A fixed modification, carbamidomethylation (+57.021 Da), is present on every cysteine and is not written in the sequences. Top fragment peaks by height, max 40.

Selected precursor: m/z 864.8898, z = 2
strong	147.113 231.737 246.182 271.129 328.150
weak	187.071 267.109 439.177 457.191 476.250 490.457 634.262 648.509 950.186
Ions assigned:
mz,ion
147.11,y1
246.18,y2
271.13,b2
328.15,b3
457.19,b4
187.07,int(GE)
267.11,int(HE)
Peptide call: (fo)-ELGEYGFHEYTEVK [about even, 40%]
Measured neutral mass: 1727.765 Da

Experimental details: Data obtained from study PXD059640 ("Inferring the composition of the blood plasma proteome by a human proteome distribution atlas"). The sample was prepared from Homo sapiens. The protein sample was treated with trypsin for digestion. The spectra come from Q Exactive, and fragmentation was by HCD.